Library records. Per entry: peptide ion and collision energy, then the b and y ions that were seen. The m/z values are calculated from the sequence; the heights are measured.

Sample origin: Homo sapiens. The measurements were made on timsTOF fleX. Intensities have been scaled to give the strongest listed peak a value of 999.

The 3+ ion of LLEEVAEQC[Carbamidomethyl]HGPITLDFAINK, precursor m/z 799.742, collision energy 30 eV
#1 [356.2180,206] (b3)
#2 [374.2398,454] (y3)
#3 [584.3290,743] (b5)
#4 [592.3453,586] (y5)
#5 [655.3661,561] (b6)
#6 [663.3643,999] (y12++)
#7 [738.8612,669] (b13++)
#8 [743.3796,487] (y13++)
#9 [784.4087,487] (b7)
#10 [807.4089,751] (y14++)
#11 [820.4564,182] (y7)
#12 [871.9302,883] (y15++)
#13 [907.4487,528] (y16++)
#14 [912.4673,471] (b8)
#15 [921.5040,405] (y8)
#16 [956.9829,503] (y17++)
#17 [1012.4933,759] (b18++)
#18 [1021.5042,768] (y18++)
#19 [1086.0255,627] (y19++)
#20 [1142.5675,438] (y20++)

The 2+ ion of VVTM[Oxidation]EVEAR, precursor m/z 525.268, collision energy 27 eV
#1 [246.1561,438] (y2)
#2 [300.1918,187] (b3)
#3 [375.1987,370] (y3)
#4 [447.2272,520] (b4)
#5 [474.2671,351] (y4)
#6 [576.2698,561] (b5)
#7 [603.3097,999] (y5)
#8 [750.3451,406] (y6)
#9 [851.3928,908] (y7)
#10 [950.4612,214] (y8)

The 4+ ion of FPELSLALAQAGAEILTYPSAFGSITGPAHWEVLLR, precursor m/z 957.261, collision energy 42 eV
#1 [288.2030,441] (y2)
#2 [487.2551,600] (b4)
#3 [758.4083,832] (b7)
#4 [871.4924,408] (b8)
#5 [877.4728,483] (y16++)
#6 [942.5295,416] (b9)
#7 [969.5153,591] (y18++)
#8 [1023.5734,283] (y8)
#9 [1051.0469,650] (y19++)
#10 [1070.5880,333] (b10)
#11 [1101.5708,999] (y20++)
#12 [1141.6252,191] (b11)
#13 [1158.1128,483] (y21++)
#14 [1214.6548,808] (y22++)
#15 [1279.1761,275] (y23++)
#16 [1398.7263,366] (b14)
#17 [1535.8329,92] (y14)

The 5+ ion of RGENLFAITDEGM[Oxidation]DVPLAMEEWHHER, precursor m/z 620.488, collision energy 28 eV
#1 [304.1616,693] (y2)
#2 [457.2154,693] (b4)
#3 [501.7720,520] (b9++)
#4 [570.2994,571] (b5)
#5 [578.2794,703] (y4)
#6 [612.7643,601] (y9++)
#7 [669.3064,897] (y10++)
#8 [717.3679,999] (b6)
#9 [717.8328,683] (y11++)
#10 [764.3587,357] (y5)
#11 [767.3670,622] (y12++)
#12 [788.4050,122] (b7)
#13 [824.8805,449] (y13++)
#14 [893.4012,795] (y6)
#15 [901.4890,326] (b8)
#16 [926.9089,999] (y15++)
#17 [1048.9436,387] (y17++)
#18 [1153.4844,245] (y8)
#19 [1224.5215,102] (y9)
#20 [1246.6062,510] (b11)

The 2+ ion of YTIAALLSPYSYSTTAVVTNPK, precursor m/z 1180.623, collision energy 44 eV
#1 [244.1656,329] (y2)
#2 [449.2395,529] (b4)
#3 [459.2562,215] (y4)
#4 [520.2766,215] (b5)
#5 [558.3246,337] (y5)
#6 [633.3607,366] (b6)
#7 [657.3930,189] (y6)
#8 [728.4301,218] (y7)
#9 [746.4447,592] (b7)
#10 [833.4767,618] (b8)
#11 [930.5255,37] (y9)
#12 [930.5295,48] (b9)
#13 [1017.5575,155] (y10)
#14 [1180.6208,999] (y11)
#15 [1180.6249,744] (b11)
#16 [1527.7689,111] (y14)

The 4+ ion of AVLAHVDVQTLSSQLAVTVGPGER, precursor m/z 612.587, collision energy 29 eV
#1 [458.2358,882] (y4)
#2 [467.2613,585] (b9++)
#3 [515.2573,369] (y5)
#4 [517.7851,999] (b10++)
#5 [614.3256,306] (y6)
#6 [707.3884,504] (y14++)
#7 [715.3734,630] (y7)
#8 [725.3884,864] (b14++)
#9 [781.9305,675] (b15++)
#10 [805.4567,360] (b8)
#11 [814.4418,747] (y8)
#12 [885.4789,234] (y9)
#13 [933.5153,279] (b9)
#14 [1034.5629,711] (b10)
#15 [1234.6790,225] (b12)

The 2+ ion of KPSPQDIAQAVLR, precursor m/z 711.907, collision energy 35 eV
#1 [313.1870,537] (b3)
#2 [538.2984,999] (b5)
#3 [586.3671,714] (y5)
#4 [653.3253,470] (b6)
#5 [657.4042,353] (y6)
#6 [770.4883,403] (y7)
#7 [837.4465,613] (b8)
#8 [885.5153,210] (y8)
#9 [1110.6266,764] (y10)
#10 [1135.6106,730] (b11)
#11 [1197.6586,680] (y11)

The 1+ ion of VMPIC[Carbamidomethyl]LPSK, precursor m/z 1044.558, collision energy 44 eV
#1 [331.1976,754] (y3)
#2 [441.2530,714] (b4)
#3 [601.2836,999] (b5)
#4 [604.3123,357] (y5)
#5 [714.3677,357] (b6)
#6 [814.4492,479] (y7)

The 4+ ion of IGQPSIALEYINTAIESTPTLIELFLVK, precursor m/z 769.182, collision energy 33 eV
#1 [299.1714,625] (b3)
#2 [506.3337,544] (y4)
#3 [586.8681,999] (y10++)
#4 [596.3402,550] (b6)
#5 [619.4178,299] (y5)
#6 [637.3920,591] (y11++)
#7 [667.3774,190] (b7)
#8 [748.4603,605] (y6)
#9 [780.4614,353] (b8)
#10 [837.4899,802] (y15++)
#11 [861.5444,217] (y7)
#12 [909.5040,285] (b9)
#13 [974.6285,347] (y8)
#14 [1072.5674,340] (b10)
#15 [1172.7289,292] (y10)
#16 [1273.7766,68] (y11)
#17 [1489.8512,605] (y13)